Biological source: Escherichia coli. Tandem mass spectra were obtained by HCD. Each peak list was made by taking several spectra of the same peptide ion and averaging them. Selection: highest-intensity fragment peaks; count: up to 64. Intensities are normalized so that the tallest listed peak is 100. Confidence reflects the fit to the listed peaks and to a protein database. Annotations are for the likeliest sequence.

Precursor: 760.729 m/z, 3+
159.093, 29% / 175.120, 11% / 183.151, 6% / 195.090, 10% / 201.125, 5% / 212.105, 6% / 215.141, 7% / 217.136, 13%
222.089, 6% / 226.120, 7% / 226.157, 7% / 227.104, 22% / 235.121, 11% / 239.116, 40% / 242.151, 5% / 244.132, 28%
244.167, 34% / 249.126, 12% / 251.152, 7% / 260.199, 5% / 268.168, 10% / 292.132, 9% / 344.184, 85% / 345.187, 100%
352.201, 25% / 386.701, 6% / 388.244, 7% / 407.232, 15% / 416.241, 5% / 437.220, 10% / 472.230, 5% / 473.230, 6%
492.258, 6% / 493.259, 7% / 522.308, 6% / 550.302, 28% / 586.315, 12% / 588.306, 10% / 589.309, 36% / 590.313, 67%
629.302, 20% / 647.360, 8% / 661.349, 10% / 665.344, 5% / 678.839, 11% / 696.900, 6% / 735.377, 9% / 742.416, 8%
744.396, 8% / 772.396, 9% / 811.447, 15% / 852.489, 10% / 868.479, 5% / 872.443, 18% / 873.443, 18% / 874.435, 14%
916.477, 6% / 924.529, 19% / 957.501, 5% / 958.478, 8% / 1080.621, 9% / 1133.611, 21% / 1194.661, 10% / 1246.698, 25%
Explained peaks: y2 +PK = 244.167 | y3 +Y = 407.232 | y6 +YQI = 811.447 | y7 +I = 924.529 | y9 +GV = 1080.621 | y10 +N = 1194.661 | y14++ = 916.477 | b2 +TH = 239.116 | b3 +L = 352.201 | b5 +PH = 586.315 | b6 +W = 772.396 | b6++ = 386.701 | b7 +W = 958.478 | b10++ +QNG = 629.302 | b11++ +V = 678.839 | b12++ +I = 735.377 | y2-H2O = 226.157 | a6 = 744.396 | immonium W = 159.093
Top candidate: THLPHWWQNGVIYQIYPK (secure)
Formula: C111H154N28O25; Matched intensity: 29%; Source protein: Trehalose-6-phosphate hydrolase (treC, P28904); Residues: 2-19; Order not shown by the fragments: T1-H2, Y13-I15, P17-K18